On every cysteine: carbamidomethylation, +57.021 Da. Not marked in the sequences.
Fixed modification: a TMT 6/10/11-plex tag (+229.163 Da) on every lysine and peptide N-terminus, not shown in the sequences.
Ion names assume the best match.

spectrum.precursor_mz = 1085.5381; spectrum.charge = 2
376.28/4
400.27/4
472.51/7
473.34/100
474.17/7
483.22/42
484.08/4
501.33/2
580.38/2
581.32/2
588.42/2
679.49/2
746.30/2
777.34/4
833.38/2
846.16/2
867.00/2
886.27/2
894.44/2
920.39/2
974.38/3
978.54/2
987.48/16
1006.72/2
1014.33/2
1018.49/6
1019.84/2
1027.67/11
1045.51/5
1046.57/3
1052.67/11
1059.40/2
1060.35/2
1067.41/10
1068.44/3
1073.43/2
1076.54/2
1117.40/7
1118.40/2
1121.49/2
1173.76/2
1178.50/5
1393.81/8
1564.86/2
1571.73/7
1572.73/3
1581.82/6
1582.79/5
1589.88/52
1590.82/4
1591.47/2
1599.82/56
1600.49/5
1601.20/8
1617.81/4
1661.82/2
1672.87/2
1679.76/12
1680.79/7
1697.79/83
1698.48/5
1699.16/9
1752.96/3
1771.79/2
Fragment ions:
y1	376.28
b2	400.27
y2	473.34
y2+i	474.17
b3-H3PO4	483.22
b3-H3PO4+i	484.08
b4-H3PO4	580.38
b3	581.32
y3	588.42
b5-H3PO4	679.49
b5	777.34
y6	833.38
b7-H3PO4	894.44
y7	920.39
b7-H2O	974.38
y10	1178.50
y12	1393.81
y14-H2O	1571.73
b14	1582.79
y14	1589.88
y14+i	1590.82
b15-H3PO4	1599.82
y15-H3PO4	1672.87
b15-H2O	1679.76
b15	1697.79
y15-H2O	1752.96
Leading candidate: AVT[Phospho]PVSQGSNSSSADPK
Probability: 99%
PTMs: phosphorylation on T3 | Chemical formula: C82[13C]8H151N22[15N]2O35P | Error: -4.8 ppm | Explained intensity: 72% | Bonds covered: 9 of 16 | Protein: B-cell CLL/lymphoma 9 protein (BCL9, O00512) | Residues: 313-329 | Neutral mass: 2169.062 Da | Residues the ladder does not order: A1-V2, P4-V5, S6-Q7, G8-N10, S12-A14

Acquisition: Sample: Homo sapiens. The sample: strain: HEK293T; material: cells; extract: phosphopeptide enrichment (Fe-NTA); fraction: 4. Cleaved with trypsin. Note that the data were acquired on Orbitrap Fusion Lumos with CID fragmentation. Low-resolution MS/MS; allow 0.5 m/z on fragment masses.